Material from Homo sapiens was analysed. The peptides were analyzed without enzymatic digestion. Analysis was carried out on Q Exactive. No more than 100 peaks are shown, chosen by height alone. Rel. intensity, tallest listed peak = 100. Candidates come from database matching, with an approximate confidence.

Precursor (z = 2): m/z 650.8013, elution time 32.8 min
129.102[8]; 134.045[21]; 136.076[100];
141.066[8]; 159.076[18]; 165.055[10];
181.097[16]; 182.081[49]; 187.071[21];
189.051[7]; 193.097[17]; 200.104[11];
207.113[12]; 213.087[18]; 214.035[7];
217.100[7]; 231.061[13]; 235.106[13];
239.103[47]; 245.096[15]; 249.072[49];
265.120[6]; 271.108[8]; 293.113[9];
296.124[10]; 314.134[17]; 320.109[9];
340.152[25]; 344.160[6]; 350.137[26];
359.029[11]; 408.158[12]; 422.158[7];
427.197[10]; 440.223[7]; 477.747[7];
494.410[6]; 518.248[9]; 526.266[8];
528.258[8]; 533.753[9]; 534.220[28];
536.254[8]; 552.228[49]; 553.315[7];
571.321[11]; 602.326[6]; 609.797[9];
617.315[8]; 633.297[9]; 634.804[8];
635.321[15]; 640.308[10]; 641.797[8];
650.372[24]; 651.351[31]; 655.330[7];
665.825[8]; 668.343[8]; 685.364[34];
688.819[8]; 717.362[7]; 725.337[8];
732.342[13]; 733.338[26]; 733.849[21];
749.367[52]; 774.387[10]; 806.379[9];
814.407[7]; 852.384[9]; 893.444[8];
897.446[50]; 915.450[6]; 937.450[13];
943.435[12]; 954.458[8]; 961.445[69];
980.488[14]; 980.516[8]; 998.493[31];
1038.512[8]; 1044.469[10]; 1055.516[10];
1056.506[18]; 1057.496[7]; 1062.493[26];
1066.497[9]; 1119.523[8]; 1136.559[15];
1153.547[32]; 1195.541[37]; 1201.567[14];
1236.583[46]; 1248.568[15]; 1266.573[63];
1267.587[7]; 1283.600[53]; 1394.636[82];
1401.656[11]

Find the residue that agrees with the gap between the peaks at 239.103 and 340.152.
A residue mass of 101.048, that of threonine (T), matches the observed gap of 101.049.

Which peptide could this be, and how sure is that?
M[+15.9949]PYKVNPDTGY [0.99]

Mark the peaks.
136.076 Y immonium, 181.097 b2-CH4SO+, 182.081 y1+, 217.100 a2+, 239.103 y2+, 245.096 b2+, 296.124 internal PDT-H2O, 314.134 internal PDT, 340.152 y3+, 344.160 b3-CH4SO+, 408.158 b3+, 518.248 b4-H2O+, 534.220 y5-H2O+, 536.254 b4+, 552.228 y5+, 571.321 b5-CH4SO+, 602.326 internal PYKVN, 617.315 b5-H2O+, 635.321 b5+, 641.797 p-H2O++, 685.364 b6-CH4SO+, 732.342 b6-NH3+, 749.367 b6+, 893.444 y8+, 897.446 b8-CH4SO+, 943.435 b8-H2O+, 961.445 b8+, 998.493 b9-CH4SO+, 1044.469 b9-H2O+, 1055.516 b10-CH4SO+, 1056.506 y9+, 1062.493 b9+, 1119.523 b10+, 1153.547 y10+

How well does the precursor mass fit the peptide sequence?
That is an error of +5.8 ppm, since the calculated m/z is 650.7975.

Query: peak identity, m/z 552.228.
m/z 552.228: y5+, the last 5 residues (PDTGY), charge 1+.

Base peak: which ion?
For m/z 136.076, the assignment is Y immonium: the immonium ion of tyrosine.

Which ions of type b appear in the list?
b2, b3, b4, b5, b6, b8, b9 and b10.